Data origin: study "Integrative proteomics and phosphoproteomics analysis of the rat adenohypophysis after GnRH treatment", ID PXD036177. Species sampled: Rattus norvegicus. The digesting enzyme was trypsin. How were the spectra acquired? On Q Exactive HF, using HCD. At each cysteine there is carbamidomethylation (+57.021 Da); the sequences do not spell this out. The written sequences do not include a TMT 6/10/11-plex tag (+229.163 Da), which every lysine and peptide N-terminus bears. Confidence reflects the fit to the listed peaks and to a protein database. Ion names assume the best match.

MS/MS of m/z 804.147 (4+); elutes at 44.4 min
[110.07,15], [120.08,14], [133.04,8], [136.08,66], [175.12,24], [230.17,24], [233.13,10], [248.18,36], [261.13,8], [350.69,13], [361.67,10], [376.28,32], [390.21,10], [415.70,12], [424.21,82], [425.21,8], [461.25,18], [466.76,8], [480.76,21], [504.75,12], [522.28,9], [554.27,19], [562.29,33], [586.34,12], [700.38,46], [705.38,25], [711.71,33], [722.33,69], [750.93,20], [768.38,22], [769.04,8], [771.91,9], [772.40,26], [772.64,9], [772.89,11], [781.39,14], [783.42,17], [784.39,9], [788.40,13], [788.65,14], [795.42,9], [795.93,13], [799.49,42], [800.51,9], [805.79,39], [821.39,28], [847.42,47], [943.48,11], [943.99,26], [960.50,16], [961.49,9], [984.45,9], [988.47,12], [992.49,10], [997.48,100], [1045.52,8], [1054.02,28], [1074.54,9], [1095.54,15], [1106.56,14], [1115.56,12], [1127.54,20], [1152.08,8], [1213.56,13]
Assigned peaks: 175.12 is y1, 390.21 is y3, 461.25 is y4, 562.29 is y5, 722.33 is y6, 361.67 is y6^2, 821.39 is y7, 984.45 is y8, 1213.56 is y11, 997.48 is y18^2, 1054.02 is y19^2, 586.34 is b3, 700.38 is b4, 847.42 is b5, 960.50 is b6, 943.48 is b14^2, 1115.56 is b18^2, 988.47 is y18-18^2, 783.42 is b5-64, 992.49 is b15-17^2, 1106.56 is b18-18^2, 233.13 is int M[+15.9949]L-28, 261.13 is int M[+15.9949]L, 133.04 is imm(C(cam)), 136.08 is imm(Y), 230.17 is intact tag
Possible sequences:
1. LENNM[+15.9949]LM[+15.9949]LPSVRPEDAGTYVCTATNR (prob. 0.99)
Chemical formula: C131[13C]4H222N37[15N]O46S3 | Calculated mass: 3212.5467 Da | Backbone bonds with an ion: 15 of 25 | Precursor neutral mass: 3212.559 Da | Order not shown by the fragments: L1-N3, P9-E14, A16-T18, T24-N25